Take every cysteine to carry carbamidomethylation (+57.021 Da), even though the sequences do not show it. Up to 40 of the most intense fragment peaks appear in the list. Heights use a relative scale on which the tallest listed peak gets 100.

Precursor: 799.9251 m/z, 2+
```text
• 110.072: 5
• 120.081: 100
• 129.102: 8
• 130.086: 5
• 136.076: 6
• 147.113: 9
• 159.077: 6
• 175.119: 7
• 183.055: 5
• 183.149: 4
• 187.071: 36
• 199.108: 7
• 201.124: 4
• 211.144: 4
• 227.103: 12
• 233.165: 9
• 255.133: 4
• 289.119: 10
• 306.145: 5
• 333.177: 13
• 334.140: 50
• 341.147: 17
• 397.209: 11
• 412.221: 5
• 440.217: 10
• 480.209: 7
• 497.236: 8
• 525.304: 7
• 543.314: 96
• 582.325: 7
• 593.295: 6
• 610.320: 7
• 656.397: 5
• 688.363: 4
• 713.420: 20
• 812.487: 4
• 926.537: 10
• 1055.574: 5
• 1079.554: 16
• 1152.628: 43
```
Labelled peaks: 120.081 [imm(F)], 129.102 [y1-H2O], 130.086 [y1-NH3], 147.113 [y1], 159.077 [a2], 183.149 [LP-CO internal], 187.071 [b2], 199.108 [PE-CO internal], 211.144 [LP internal], 227.103 [PE internal], 306.145 [a3], 333.177 [y3], 334.140 [b3], 341.147 [PEN internal], 397.209 [PLGE internal], 440.217 [PENV internal], 497.236 [PENVG internal], 525.304 [y5-H2O], 543.314 [y5], 610.320 [PENVGI internal], 656.397 [y6], 713.420 [y7], 812.487 [y8], 926.537 [y9], 1055.574 [y10], 1152.628 [y11]
What it could be:
#1 GEFLPENVGIPLGEK [0.99]
Modifications: none
Error: +0.3 ppm
Intensity explained: 85%
Bond coverage: 11 of 14
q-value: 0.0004
Protein: MOXD1 homolog 1 (LOC118271857, A0A9R0DLZ4)
Protein positions: 353-367
Organism: Spodoptera frugiperda
Neutral mass: 1597.836 Da
Residues the ladder does not order: G1-E2, P11-L12, G13-E14

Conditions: Organisms in this study: Spodoptera frugiperda and Trichoplusia ni. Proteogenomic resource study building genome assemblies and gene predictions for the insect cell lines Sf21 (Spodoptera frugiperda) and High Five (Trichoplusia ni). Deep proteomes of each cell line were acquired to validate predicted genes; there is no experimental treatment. Cell pellets lysed by sonication in RapiGest, reduced/alkylated, TCA precipitated, LysC/trypsin digested, HLB desalted, offline high-pH RP fractionation into 10 pooled fractions; nanoLC-MS/MS DDA HCD on Orbitrap Fusion Lumos. Recorded for this sample: strain: Sf21; material: cells; extract: tryptic peptides, high pH reversed-phase prefractionated; method: MaxQuant Andromeda peak list, HCD FTMS. enzyme=trypsin. Note that fragments of known charge are reported as if singly charged.